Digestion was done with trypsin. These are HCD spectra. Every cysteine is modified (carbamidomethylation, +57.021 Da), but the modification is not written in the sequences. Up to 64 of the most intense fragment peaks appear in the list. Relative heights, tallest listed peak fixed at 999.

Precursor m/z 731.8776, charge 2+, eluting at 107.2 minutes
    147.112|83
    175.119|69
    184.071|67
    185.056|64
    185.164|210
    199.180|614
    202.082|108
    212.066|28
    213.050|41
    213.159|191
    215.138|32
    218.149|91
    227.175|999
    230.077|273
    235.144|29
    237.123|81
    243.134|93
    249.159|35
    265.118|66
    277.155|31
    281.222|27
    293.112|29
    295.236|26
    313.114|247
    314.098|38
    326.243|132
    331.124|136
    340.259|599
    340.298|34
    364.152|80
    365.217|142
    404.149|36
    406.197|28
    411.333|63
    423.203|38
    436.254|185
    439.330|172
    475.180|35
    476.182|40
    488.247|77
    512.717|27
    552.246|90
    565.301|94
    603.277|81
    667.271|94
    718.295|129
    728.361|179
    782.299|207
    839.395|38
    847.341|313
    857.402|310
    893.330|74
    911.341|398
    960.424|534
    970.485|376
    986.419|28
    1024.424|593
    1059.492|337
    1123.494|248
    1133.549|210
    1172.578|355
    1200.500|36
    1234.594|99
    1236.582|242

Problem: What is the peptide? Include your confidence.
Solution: IILVIEDDETM[Oxidation]R
Match probability: 0.99
Runners-up: none in contention

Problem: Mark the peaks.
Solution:
175.119	y1
185.164	internal LV-CO
199.180	a2
213.159	internal LV
215.138	internal IE-CO
227.175	b2
243.134	internal IE
326.243	internal ILV
340.259	b3
411.333	a4
423.203	y3
439.330	b4
488.247	y4-CH4SO
512.717	y8^2
552.246	y4
603.277	y5-CH4SO
667.271	y5
718.295	y6-CH4SO
782.299	y6
847.341	y7-CH4SO
893.330	y7-H2O
911.341	y7
960.424	y8-CH4SO
1024.424	y8
1059.492	y9-CH4SO
1123.494	y9
1172.578	y10-CH4SO
1236.582	y10
Apparently also in the isolation window: NDTYLEYEAFAK, 2+, precursor 732.34. Ions: y1 147.112, y2 218.149, b2 230.077, b3 331.124, y3 365.217, y4 436.254, y5 565.301, y6 728.361, y7 857.402, y8 970.485, y9 1133.549, y10 1234.594